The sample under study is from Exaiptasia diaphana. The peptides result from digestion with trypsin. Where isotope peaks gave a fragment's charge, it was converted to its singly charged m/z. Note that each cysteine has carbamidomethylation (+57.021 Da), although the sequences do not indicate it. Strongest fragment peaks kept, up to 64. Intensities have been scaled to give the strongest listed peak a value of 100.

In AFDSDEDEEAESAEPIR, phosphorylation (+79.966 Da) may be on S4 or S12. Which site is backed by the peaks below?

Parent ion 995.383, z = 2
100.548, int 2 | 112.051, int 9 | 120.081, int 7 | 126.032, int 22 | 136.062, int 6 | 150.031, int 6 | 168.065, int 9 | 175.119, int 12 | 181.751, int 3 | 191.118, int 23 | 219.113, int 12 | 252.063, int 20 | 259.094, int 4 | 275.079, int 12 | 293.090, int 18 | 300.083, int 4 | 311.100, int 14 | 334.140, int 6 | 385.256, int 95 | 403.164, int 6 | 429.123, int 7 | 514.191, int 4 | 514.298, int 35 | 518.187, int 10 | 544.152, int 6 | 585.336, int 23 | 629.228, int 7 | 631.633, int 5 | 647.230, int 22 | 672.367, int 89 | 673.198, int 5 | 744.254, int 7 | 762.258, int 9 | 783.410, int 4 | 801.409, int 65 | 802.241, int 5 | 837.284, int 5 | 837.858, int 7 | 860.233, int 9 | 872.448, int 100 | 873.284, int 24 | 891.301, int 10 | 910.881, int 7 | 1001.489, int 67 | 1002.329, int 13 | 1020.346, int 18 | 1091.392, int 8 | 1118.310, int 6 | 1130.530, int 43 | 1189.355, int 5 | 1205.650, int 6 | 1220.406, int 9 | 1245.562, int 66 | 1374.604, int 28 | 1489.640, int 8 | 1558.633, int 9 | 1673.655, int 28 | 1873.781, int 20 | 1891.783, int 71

The site turns out to be S4: AFDS[+79.9663]DEDEEAESAEPIR. Putting the modification on S4 matches y6 at 672.367, y8 at 872.448 and y9 at 1001.489; putting it on S12 does not.

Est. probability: 99%
Fragment annotation:
175.119 → y1
385.256 → y3
514.298 → y4
585.336 → y5
672.367 → y6
801.409 → y7
872.448 → y8
1001.489 → y9
1130.530 → y10
1245.562 → y11
1374.604 → y12
1489.640 → y13
219.113 → b2
334.140 → b3
860.233 → b7
1118.310 → b9
1189.355 → b10
910.881 → y16-H3PO4++
403.164 → b4-H3PO4
518.187 → b5-H3PO4
647.230 → b6-H3PO4
762.258 → b7-H3PO4
891.301 → b8-H3PO4
1020.346 → b9-H3PO4
191.118 → a2
259.094 → int EE
120.081 → imm(F)